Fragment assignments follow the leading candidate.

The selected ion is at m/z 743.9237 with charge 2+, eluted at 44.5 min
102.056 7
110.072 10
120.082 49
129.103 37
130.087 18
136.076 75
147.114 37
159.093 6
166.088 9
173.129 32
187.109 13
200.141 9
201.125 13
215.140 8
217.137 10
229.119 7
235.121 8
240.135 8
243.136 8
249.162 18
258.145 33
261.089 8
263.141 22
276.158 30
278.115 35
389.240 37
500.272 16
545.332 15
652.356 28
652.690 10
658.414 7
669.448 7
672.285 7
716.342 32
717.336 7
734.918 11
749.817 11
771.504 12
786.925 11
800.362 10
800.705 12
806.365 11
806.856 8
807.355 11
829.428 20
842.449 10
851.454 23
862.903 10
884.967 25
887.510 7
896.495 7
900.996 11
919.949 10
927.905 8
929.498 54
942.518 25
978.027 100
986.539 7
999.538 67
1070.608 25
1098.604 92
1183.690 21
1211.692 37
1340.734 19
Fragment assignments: 147.114 y1 +K; 276.158 y2 +E; 389.240 y3 +I; 545.332 y5 +GV; 658.414 y6 +L; 771.504 y7 +I; 716.342 b6; 829.428 b7 +I; 942.518 b8 +L; 999.538 b9 +G; 500.272 b9^2; 1098.604 b10 +V; 1211.692 b11 +I; 1340.734 b12 +E; 129.103 y1-H2O; 130.087 y1-NH3; 258.145 y2-H2O; 217.137 a2; 1070.608 a10; 1183.690 a11; 734.918 precursor-H2O^2; 102.056 imm. E
Peptide call: IMREADILGVIEK
Certainty: confident
Mods: none
Mass error: +7.0 ppm
Matched intensity: 45%
Cleavages seen: 7 of 12
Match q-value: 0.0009
Cleavage: one end was not made by the enzyme

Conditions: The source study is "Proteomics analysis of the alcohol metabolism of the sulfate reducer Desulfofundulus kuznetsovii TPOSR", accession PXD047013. Sampled organism(s): Desulfofundulus sp. TPOSR. Sample details: strain: TPOSR (DSM 110707); genome: GCF_011393055.1; material: cells; treatment: methanol (20 mM) as electron donor; time: mid-exponential phase. Digestion was done with trypsin. Run on Orbitrap Exploris 480, fragmented with HCD.